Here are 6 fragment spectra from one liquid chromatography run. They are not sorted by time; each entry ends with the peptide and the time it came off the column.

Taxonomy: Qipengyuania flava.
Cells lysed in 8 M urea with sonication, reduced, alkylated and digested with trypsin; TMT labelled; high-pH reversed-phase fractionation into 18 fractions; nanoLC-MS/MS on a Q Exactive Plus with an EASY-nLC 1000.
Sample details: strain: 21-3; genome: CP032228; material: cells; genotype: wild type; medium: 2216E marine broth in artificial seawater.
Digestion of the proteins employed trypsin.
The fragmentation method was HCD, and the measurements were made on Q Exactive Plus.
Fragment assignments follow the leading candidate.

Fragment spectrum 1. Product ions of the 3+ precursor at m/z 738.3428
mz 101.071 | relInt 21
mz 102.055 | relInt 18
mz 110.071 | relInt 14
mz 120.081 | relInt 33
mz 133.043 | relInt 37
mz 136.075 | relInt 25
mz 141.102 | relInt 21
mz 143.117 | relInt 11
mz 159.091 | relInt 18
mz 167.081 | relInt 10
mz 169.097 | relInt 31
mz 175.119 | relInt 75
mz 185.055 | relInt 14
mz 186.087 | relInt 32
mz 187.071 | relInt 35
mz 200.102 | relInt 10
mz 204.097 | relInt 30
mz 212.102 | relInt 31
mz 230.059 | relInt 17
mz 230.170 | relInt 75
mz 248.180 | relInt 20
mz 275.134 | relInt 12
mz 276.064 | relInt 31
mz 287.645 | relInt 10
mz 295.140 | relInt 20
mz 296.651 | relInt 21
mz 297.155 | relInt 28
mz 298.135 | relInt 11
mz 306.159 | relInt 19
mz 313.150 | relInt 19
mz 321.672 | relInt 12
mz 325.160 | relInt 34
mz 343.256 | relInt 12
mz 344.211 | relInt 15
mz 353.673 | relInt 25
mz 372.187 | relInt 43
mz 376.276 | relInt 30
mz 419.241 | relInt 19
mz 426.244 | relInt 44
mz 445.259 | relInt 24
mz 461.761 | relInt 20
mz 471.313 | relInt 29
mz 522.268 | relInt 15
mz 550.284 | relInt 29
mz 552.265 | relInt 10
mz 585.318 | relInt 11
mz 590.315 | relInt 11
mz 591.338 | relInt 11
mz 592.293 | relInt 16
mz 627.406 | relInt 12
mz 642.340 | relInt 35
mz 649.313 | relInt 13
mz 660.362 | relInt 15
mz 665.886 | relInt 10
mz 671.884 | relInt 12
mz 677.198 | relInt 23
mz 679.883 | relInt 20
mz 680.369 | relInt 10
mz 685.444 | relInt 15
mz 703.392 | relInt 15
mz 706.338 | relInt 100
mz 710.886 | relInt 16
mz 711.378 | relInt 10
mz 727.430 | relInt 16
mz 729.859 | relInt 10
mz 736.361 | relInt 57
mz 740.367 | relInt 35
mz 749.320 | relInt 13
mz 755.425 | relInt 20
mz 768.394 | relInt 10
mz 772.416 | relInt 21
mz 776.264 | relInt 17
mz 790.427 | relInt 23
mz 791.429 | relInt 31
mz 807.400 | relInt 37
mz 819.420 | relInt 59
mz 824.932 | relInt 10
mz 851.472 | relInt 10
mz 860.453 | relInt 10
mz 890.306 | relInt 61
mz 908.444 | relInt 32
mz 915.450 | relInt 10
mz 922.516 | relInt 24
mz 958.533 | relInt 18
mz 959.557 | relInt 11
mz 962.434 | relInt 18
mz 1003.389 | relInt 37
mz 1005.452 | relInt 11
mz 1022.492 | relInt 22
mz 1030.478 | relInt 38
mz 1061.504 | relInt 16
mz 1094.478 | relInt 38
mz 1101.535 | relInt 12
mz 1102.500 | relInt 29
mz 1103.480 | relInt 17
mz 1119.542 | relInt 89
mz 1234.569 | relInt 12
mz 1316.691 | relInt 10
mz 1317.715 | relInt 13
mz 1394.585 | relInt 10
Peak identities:
y1	175.119
y2	306.159
y3	419.241
y4	550.284
y5	736.361
y6	807.400
y7	908.444
y8	1022.492
y9	1119.542
y10	1234.569
y11	1394.585
b1	344.211
b2	445.259
b3	592.293
b4	649.313
b5	706.338
b6	819.420
b8	1094.478
y8-NH3	1005.452
y9-H2O	1101.535
b4-CH4SO	585.318
b5-CH4SO	642.340
b6-CH4SO	755.425
b7-CH4SO	915.450
b7-NH3	962.434
b8-CH4SO	1030.478
a6	791.429
internal PNT-H2O	295.140
internal PNT	313.150
imm(C(cam))	133.043
imm(W)	159.091
cleaved tag	230.170
Top hit: [TMT6plex]-NTM[Oxidation]GGIC[Carbamidomethyl]DPNTAWMLMR
Reliability: very high
Eluted at 27.1 min

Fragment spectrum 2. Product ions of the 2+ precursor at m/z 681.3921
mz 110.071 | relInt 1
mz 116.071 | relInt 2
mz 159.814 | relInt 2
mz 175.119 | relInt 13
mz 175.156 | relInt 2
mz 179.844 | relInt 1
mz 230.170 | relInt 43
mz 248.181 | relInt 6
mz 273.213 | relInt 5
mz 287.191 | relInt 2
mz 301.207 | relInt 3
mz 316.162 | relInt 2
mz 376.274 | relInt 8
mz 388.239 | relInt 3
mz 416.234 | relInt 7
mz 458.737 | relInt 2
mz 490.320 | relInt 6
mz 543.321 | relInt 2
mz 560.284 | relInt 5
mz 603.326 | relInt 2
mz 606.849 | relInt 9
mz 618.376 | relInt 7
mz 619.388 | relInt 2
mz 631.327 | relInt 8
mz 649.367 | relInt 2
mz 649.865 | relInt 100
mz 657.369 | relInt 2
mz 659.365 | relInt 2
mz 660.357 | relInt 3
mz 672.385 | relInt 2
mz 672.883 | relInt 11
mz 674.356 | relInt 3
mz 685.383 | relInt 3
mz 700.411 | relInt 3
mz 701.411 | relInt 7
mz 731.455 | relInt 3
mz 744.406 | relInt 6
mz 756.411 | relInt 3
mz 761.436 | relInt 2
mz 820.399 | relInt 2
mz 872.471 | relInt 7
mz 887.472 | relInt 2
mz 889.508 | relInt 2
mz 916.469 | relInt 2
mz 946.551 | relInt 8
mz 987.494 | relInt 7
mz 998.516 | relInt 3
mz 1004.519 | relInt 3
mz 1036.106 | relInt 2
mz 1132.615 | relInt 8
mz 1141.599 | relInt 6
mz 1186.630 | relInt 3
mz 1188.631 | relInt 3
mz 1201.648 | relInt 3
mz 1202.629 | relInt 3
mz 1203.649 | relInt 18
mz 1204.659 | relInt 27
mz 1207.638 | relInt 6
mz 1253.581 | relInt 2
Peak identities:
y1	376.274
y2	490.320
y3	618.376
y4	731.455
y7	946.551
b1	287.191
b2	416.234
b4	560.284
b5	631.327
b6	744.406
b7	872.471
a2	388.239
a5	603.326
p-H2O^2+	672.385
p-NH3^2+	672.883
cleaved tag	230.170
Top hit: [TMT6plex]-GEGSALQNK[TMT6plex]
Reliability: very high
Eluted at 11.3 min

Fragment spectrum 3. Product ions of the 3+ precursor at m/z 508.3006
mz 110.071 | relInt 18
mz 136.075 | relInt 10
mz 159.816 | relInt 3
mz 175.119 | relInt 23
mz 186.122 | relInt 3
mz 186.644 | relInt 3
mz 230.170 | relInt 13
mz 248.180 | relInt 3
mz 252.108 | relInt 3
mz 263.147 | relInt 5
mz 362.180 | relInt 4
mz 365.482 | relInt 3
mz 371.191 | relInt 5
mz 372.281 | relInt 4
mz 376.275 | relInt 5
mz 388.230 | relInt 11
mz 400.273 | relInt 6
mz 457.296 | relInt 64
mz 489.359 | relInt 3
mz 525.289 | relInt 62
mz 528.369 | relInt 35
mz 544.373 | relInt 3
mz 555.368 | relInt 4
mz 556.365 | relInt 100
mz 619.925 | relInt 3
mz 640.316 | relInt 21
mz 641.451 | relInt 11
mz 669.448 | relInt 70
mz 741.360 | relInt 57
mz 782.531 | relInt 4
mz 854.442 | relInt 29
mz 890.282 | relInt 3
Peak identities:
y1	175.119
y3	388.230
y4	525.289
y4^2+	263.147
y5	640.316
y6	741.360
y7	854.442
b2	400.273
b3	457.296
b4	556.365
b5	669.448
b6	782.531
y6-H2O^2+	362.180
a2	372.281
a4	528.369
a5	641.451
internal HN	252.108
imm(H)	110.071
cleaved tag	230.170
Top hit: [TMT6plex]-GIGVLITDHNVR
Reliability: very high
Eluted at 19.6 min

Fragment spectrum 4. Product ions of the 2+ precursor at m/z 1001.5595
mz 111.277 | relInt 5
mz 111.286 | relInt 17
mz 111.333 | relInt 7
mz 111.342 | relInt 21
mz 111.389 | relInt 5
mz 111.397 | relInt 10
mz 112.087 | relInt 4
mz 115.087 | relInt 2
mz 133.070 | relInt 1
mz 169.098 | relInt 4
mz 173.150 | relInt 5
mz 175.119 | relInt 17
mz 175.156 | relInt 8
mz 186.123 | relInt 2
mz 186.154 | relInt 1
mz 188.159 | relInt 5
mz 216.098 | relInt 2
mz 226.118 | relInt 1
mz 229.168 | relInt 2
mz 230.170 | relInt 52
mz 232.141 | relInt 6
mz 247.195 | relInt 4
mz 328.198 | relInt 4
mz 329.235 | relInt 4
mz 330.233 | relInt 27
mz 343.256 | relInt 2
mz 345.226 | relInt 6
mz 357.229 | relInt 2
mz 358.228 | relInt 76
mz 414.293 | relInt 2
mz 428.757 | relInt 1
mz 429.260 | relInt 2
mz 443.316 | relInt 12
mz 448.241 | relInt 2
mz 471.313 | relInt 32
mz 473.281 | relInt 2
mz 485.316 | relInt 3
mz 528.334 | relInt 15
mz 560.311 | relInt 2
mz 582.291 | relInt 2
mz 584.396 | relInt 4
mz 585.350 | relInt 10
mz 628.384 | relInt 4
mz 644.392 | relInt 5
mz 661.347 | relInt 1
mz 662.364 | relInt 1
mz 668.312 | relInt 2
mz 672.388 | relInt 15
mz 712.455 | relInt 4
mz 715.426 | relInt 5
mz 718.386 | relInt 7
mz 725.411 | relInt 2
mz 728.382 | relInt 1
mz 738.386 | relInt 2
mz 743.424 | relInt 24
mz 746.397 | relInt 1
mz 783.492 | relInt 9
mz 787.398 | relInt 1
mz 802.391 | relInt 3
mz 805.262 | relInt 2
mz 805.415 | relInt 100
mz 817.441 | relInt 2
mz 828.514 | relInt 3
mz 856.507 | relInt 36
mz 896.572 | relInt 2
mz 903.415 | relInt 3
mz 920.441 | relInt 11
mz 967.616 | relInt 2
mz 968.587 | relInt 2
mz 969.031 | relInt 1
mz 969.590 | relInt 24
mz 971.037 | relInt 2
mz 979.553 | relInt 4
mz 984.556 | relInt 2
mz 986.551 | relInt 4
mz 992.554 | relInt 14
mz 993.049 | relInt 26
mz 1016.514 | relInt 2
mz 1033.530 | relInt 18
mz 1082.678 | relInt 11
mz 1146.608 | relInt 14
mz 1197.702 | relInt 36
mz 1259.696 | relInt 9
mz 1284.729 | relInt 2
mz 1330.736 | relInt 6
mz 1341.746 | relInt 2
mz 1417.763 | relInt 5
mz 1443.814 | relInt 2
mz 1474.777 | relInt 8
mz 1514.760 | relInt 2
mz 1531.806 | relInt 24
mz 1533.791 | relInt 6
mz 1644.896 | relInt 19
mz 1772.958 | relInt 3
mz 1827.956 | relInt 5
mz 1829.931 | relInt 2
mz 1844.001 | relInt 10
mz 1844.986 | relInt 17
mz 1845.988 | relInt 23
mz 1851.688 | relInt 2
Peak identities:
y1	175.119
y2	232.141
y3	345.226
y4	473.281
y5	560.311
y7	718.386
y8	805.415
y9	920.441
y10	1033.530
y11	1146.608
y12	1259.696
y13	1330.736
y14	1417.763
y15	1474.777
y16	1531.806
y17	1644.896
b1	358.228
b2	471.313
b3	528.334
b4	585.350
b5	672.388
b6	743.424
b7	856.507
b8	969.590
b9	1082.678
b10	1197.702
b11	1284.729
b12	1341.746
y3-NH3	328.198
y8-H2O	787.398
y9-NH3	903.415
b6-H2O	725.411
a1	330.233
a2	443.316
a5	644.392
a6	715.426
a7	828.514
p-H2O^2+	992.554
p-NH3^2+	993.049
internal SQ	216.098
imm(R-NH3)	112.087
cleaved tag	230.170
Top hit: [TMT6plex]-QLGGSALILDSGTSQLGR
Reliability: very high
Eluted at 24.1 min

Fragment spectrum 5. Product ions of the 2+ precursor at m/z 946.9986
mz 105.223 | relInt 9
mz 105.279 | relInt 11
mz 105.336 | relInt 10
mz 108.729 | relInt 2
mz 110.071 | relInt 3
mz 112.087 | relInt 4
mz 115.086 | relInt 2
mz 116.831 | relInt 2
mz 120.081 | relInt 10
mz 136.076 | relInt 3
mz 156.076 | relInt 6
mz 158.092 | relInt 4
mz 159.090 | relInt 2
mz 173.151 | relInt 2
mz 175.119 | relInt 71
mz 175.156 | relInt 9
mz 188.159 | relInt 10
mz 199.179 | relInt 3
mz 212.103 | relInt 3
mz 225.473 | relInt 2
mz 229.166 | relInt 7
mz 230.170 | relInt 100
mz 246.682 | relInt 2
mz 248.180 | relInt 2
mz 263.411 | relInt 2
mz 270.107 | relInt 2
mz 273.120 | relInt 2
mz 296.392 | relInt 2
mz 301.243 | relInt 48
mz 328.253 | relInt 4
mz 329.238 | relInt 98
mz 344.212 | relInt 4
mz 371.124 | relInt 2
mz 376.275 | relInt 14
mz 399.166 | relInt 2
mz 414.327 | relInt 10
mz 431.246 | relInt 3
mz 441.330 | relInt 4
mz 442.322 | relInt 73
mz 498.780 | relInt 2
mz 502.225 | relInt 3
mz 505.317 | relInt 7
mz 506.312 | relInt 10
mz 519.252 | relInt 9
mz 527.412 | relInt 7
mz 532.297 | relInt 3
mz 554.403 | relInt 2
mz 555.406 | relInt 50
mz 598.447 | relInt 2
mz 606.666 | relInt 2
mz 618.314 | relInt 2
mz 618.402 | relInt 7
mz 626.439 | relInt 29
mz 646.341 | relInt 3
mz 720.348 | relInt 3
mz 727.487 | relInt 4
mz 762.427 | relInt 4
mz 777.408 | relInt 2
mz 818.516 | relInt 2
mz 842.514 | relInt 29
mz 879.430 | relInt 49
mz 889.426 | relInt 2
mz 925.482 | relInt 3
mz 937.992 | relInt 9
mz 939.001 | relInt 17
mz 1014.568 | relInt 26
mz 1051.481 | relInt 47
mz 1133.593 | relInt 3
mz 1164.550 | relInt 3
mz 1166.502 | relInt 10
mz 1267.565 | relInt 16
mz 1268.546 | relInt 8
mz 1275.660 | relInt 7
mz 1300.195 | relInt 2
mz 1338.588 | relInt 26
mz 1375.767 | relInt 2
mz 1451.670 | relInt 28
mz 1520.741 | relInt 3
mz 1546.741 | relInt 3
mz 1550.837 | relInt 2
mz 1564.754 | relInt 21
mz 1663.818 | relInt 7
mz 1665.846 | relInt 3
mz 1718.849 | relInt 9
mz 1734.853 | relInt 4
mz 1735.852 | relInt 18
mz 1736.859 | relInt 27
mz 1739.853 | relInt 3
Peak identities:
y1	175.119
y5	519.252
y6	618.314
y8	879.430
y10	1051.481
y11	1166.502
y12	1267.565
y13	1338.588
y14	1451.670
y15	1564.754
b1	329.238
b2	442.322
b3	555.406
b4	626.439
b5	727.487
b6	842.514
b8	1014.568
b10	1275.660
y1-NH3	158.092
y2-NH3	273.120
y5-NH3	502.225
y15-H2O	1546.741
a1	301.243
a2	414.327
a3	527.412
a4	598.447
p-H2O^2+	937.992
imm(R-NH3)	112.087
imm(F)	120.081
cleaved tag	230.170
Top hit: [TMT6plex]-VILATDGDFNVGTADR
Reliability: very high
Eluted at 24.3 min

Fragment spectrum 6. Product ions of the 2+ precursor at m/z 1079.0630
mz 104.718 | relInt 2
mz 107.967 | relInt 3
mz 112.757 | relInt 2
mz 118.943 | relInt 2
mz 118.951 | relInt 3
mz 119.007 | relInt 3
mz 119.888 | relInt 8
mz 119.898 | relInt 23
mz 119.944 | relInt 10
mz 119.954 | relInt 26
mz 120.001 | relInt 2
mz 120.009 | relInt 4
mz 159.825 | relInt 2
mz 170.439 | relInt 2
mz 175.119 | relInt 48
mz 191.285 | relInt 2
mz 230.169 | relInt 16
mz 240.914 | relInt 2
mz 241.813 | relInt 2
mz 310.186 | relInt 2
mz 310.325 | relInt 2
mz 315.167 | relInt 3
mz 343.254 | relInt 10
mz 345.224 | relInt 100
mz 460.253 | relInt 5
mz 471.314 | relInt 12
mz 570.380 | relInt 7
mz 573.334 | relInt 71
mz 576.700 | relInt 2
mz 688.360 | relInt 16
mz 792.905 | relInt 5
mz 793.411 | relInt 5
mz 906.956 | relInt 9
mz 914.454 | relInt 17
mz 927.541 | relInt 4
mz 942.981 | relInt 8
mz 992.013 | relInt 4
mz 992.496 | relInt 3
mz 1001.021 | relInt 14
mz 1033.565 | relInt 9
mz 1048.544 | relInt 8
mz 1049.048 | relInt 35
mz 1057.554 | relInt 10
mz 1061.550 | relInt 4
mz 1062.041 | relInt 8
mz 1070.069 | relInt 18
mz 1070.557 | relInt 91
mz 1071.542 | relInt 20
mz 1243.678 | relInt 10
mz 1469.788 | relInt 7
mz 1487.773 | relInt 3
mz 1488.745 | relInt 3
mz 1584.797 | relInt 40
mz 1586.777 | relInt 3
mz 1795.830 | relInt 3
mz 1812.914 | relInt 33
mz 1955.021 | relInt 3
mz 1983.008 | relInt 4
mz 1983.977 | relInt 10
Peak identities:
y1	175.119
y3	345.224
y4	460.253
y5	573.334
y6	688.360
y8	914.454
y9	1070.557
b1	343.254
b2	471.314
b3	570.380
b6	927.541
b8	1243.678
b10	1469.788
b11	1584.797
b11^2+	792.905
b13	1812.914
b13^2+	906.956
b15	1983.008
b15^2+	992.013
a15	1955.021
p-H2O^2+	1070.069
cleaved tag	230.169
b11^2+ isotope	793.411
Top hit: [TMT6plex]-LQVTQQC[Carbamidomethyl]RPEDLDAVR
Reliability: very high
Eluted at 16.9 min